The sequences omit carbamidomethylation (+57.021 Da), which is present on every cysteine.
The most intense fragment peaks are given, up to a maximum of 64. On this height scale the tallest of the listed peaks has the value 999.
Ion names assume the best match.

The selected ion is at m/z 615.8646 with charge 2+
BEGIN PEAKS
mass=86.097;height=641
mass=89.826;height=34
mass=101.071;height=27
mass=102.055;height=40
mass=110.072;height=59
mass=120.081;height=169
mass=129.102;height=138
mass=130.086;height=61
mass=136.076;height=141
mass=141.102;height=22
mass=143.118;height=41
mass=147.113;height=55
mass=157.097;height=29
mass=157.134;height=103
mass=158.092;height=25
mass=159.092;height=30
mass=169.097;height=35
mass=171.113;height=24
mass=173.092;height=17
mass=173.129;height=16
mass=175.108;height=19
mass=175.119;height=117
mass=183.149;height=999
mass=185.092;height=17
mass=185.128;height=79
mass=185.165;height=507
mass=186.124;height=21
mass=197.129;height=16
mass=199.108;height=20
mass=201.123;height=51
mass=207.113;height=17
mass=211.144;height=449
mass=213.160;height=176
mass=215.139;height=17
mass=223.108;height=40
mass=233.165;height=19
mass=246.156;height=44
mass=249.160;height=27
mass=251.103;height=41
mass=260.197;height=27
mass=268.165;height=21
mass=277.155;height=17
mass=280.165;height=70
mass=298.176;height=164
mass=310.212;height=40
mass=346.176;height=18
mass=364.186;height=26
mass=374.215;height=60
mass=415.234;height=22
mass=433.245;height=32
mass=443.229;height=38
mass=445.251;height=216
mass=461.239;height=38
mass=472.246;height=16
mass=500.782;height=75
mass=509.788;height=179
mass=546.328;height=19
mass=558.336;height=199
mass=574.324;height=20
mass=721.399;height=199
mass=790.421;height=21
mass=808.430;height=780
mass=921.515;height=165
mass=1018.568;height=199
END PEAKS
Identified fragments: 183.149 = int. LP-CO, 808.430 = y7, 86.097 = immonium L/I, 185.165 = a2, 211.144 = int. LP, 445.251 = y4, 1018.568 = y9, 558.336 = y5, 721.399 = y6, 509.788 = y9++, 213.160 = b2, 921.515 = y8, 298.176 = int. PLS, 136.076 = immonium Y, 175.119 = y1, 157.134 = int. LA-CO, 185.128 = int. LA, 500.782 = y9-H2O++, 280.165 = int. PLS-H2O, 374.215 = y3, 201.123 = int. LS, 246.156 = y2, 251.103 = int. SY, 223.108 = int. SY-CO, 310.212 = b3, 461.239 = int. PLSY, 249.160 = int. YL-CO, 101.071 = immonium Q, 364.186 = int. LSY, 158.092 = y1-NH3, 790.421 = y7-H2O, 574.324 = int. PLSYL, 346.176 = int. LSY-H2O, 277.155 = int. YL, 173.129 = int. LS-CO
ID: VLPLSYLAQAR
Certainty: very high, 99%
Other candidates: none found
Elemental formula: C57H95N15O15
Calculated mass: 1229.7132 Da
Intensity explained: 85%
Source protein: L-allo-threonine aldolase (gly, B6ERK3)
Measured neutral mass: 1229.715 Da

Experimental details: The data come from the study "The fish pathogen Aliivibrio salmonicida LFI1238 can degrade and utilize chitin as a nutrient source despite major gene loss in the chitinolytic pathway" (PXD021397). Biological source: Aliivibrio salmonicida LFI1238. Sample conditions: strain: LFI1238; medium: minimal medium with 1% beta-chitin as sole carbon source; time: mid-exponential phase. Enzymatic digestion was performed using trypsin. MS instrument: Q Exactive | fragmentation: HCD.